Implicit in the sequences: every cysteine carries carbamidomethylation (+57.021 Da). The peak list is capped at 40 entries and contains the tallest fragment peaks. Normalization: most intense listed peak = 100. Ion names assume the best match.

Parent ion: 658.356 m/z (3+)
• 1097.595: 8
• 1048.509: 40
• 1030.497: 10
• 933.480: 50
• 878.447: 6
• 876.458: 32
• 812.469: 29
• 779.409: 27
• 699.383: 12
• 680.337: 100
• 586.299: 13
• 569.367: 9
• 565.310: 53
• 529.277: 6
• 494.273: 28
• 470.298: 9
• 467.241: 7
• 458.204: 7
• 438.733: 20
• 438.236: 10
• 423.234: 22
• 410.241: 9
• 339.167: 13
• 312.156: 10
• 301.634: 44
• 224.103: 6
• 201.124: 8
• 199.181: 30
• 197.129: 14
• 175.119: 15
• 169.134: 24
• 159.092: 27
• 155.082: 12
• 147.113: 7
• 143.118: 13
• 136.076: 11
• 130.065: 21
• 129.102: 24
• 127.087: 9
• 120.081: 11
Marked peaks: imm F at 120.081; internal GP-28 at 127.087; internal GP at 155.082; imm W at 159.092; b3-18^2 at 169.134; y1 at 175.119; internal PV at 197.129; a2 at 199.181; internal PVD at 312.156; y3 at 423.234; y8^2 at 438.733; internal DVWG at 458.204; y9^2 at 467.241; b4 at 470.298; y4 at 494.273; internal KDVW at 529.277; y5 at 565.310; b5 at 569.367; y6 at 680.337; y7 at 779.409; b7 at 812.469; y8 at 876.458; y9 at 933.480; y10-18 at 1030.497; y10 at 1048.509; b10 at 1097.595
Plausible peptides:
  LIKDVWGIDGPVDAAFTR (0.99)
Mods: none
Theoretical neutral mass: 1972.0418 Da
Explained intensity: 75%
Observed mass: 1972.046 Da
Residues the ladder does not order: L1-D4, W6-G7, F16-T17

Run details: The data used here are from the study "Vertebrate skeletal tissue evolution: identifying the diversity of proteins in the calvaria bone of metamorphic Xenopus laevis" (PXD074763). The sample was sourced from Xenopus laevis. Recorded for this sample: material: calvaria bone (frontoparietal); time: stage NF60 (metamorphic tadpole). For digestion, trypsin was used. Peptides were fragmented with HCD and the spectra were recorded on Q Exactive HF-X.